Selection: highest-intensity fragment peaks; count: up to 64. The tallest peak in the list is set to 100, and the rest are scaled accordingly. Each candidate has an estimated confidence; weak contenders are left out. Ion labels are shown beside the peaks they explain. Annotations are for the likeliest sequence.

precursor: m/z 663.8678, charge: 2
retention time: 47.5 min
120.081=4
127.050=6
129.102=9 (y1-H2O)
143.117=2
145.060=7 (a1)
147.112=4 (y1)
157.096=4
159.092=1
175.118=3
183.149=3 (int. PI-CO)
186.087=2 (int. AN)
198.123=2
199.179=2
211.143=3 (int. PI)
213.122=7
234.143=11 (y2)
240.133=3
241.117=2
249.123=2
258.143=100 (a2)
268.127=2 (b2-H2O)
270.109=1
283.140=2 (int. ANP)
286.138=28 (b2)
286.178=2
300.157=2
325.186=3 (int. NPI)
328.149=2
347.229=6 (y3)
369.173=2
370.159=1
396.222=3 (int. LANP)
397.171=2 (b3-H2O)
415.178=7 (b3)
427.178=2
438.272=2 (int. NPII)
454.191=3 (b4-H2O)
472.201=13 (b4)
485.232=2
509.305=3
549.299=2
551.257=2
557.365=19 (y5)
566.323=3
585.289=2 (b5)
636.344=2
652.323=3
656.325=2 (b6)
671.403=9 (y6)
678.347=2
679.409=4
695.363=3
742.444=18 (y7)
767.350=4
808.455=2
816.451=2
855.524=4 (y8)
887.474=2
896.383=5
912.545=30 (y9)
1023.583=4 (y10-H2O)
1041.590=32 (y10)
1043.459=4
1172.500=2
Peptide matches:
1. D[Carbamidomethyl]LEGLANPIISK, 0.65
2. [Carbamidomethyl]-DLEGLANPIISK, 0.10
The doubt is over which residue is modified.
Observed mass: 1325.721 Da

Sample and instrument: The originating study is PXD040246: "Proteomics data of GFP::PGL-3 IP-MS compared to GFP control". The sample originates from Caenorhabditis elegans. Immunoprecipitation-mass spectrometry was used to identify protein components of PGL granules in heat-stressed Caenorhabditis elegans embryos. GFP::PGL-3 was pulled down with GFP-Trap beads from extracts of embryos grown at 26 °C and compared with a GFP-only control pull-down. Conditions of this sample: material: embryos; treatment: heat stress (26 °C); extract: GFP-Trap immunoprecipitation. Cleaved with trypsin. The spectra come from Orbitrap Exploris 480, and fragmentation was by HCD.